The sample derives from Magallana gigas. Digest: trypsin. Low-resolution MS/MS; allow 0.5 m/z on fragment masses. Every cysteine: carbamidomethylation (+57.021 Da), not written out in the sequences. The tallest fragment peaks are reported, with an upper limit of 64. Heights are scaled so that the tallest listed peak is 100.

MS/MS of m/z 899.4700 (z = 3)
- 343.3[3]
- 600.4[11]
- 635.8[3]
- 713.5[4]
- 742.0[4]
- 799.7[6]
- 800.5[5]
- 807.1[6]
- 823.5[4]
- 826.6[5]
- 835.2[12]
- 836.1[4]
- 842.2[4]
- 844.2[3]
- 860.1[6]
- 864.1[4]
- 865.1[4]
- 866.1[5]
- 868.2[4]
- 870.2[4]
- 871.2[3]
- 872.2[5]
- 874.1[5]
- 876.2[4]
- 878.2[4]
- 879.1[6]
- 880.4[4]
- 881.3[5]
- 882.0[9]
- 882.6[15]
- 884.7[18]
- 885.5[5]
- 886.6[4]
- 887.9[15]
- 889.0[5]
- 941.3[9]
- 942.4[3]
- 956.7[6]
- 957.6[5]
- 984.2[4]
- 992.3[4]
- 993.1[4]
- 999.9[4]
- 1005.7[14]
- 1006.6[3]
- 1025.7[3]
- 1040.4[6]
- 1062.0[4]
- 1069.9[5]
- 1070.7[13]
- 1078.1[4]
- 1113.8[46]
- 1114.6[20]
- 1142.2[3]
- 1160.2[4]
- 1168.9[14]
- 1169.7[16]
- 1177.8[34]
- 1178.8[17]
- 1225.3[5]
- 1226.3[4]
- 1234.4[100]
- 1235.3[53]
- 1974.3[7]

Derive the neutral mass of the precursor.
2695.388 Da = 3 × (m/z − 1.00728).

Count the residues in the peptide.
Peptide length = 23 residues.

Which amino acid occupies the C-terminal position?
Lysine, K.

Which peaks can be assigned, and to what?
600.4 y5 | 713.5 y6 +L | 826.6 y7 +L | 635.8 y10^2 +HCF | 742.0 y12^2 +LV | 799.7 y13^2 +D | 835.2 y14^2 +A | 884.7 y15^2 +V | 941.3 y16^2 +I | 1005.7 y17^2 +E | 1113.8 y19^2 +SE | 1177.8 y20^2 +Q | 1234.4 y21^2 +L | 343.3 b3 +TQL | 1225.3 y21-H2O^2 | 1168.9 y20-H2O^2 or y20-NH3^2

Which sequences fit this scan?
TQLQSEEIVADLVHCFLLPEVQK
Probability: 0.99